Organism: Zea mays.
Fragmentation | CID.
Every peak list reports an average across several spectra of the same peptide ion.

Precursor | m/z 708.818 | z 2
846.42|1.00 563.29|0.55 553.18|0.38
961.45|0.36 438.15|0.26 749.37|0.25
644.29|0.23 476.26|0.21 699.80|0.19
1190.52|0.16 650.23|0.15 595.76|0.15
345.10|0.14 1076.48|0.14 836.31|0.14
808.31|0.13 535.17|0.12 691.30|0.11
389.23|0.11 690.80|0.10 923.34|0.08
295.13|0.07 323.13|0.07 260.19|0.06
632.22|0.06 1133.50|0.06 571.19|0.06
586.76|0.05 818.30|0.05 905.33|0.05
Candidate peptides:
1) EPGGDDPWSSEIK, 0.99
Modifications: none
Monoisotopic mass: 1415.6205 Da
Residues the ladder does not order: I12-K13
Fragment ions:
260.19 → y2
389.23 → y3
476.26 → y4
563.29 → y5
749.37 → y6
846.42 → y7
961.45 → y8
1076.48 → y9
1133.50 → y10
1190.52 → y11
595.76 → y11 2+
644.29 → y12 2+
571.19 → b6
586.76 → y11-H2O 2+
323.13 → b4-H2O
438.15 → b5-H2O
553.18 → b6-H2O
650.23 → b7-H2O
836.31 → b8-H2O
923.34 → b9-H2O
699.80 → precursor-H2O 2+
345.10 → internal GGDD